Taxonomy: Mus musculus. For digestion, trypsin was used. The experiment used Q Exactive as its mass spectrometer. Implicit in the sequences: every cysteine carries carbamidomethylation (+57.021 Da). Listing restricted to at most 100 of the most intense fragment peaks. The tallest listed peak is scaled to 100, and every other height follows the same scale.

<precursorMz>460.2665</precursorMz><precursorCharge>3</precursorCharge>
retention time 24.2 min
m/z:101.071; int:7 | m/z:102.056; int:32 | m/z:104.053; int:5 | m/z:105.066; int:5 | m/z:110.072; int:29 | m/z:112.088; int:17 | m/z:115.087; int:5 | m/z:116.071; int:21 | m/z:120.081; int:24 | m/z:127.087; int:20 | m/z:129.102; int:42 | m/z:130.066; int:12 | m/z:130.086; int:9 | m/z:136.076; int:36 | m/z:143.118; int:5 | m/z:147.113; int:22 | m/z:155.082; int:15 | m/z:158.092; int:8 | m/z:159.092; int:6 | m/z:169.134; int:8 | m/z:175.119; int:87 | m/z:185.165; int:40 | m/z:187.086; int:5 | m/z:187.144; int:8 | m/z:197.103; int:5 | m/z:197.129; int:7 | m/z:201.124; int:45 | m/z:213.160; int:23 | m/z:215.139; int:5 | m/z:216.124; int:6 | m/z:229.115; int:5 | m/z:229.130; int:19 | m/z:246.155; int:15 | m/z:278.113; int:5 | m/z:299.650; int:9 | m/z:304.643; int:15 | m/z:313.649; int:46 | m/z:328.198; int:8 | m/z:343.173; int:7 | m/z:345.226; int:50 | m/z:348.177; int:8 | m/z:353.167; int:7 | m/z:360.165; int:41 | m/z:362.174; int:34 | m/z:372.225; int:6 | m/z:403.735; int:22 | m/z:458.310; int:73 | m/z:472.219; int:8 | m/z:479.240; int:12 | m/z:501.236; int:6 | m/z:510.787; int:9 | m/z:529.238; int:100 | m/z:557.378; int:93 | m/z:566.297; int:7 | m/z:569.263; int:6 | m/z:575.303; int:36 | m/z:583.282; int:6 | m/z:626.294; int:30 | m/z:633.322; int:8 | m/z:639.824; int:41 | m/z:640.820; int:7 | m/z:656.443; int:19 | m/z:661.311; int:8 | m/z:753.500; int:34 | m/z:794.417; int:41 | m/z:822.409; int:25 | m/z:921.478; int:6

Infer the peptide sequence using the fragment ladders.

For precursor m/z 460.2665 and charge 3+: neutral mass 1377.778 Da.

y ladder, starting at 19.018 for water plus a proton, read from the C-terminus:
y1 175.119: +156.101 = R
y2 246.155: +71.036 = A
y3 345.226: +99.071 = V
y4 458.310: +113.084 = L/I
y5 557.378: +99.068 = V
y6 656.443: +99.065 = V
y7 753.500: +97.057 = P
Between the last y ion and the whole peptide (MH+): 625.28 = an open gap

In the b series, reading runs from the N-terminus and begins at a proton (1.007):
b(n) 343.173: +342.166 = a gap consistent with R + W
b(n) 472.219: +129.046 = E
b(n) 529.238: +57.019 = G
b(n) 626.294: +97.056 = P
b(n) 822.409: +196.115 = a gap consistent with P + V
b(n) 921.478: +99.069 = V

Partial sequence: (342.166 Da)EGPPVVLVAR. I and L are not distinguished.

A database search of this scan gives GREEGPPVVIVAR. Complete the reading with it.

Gap 342.166 -> GRE (342.165)
Total: 1377.773 Da calculated, 1377.778 Da from the precursor.

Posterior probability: 99%
Labelled peaks: 175.119 y(1); 246.155 y(2); 345.226 y(3); 458.310 y(4); 557.378 y(5); 656.443 y(6); 753.500 y(7); 343.173 b(3); 472.219 b(4); 529.238 b(5); 626.294 b(6); 313.649 b(6)²⁺; 362.174 b(7)²⁺; 822.409 b(8); 921.478 b(9); 158.092 y(1)-NH3; 229.130 y(2)-NH3; 328.198 y(3)-NH3; 197.103 b(2)-NH3; 304.643 b(6)-H2O²⁺; 353.167 b(7)-H2O²⁺; 794.417 a(8); 127.087 int GP-CO; 155.082 int GP; 169.134 int PV-CO; 185.165 int VI-CO; 197.129 int PV; 213.160 int VI; 102.056 E immonium; 112.088 R-NH3 immonium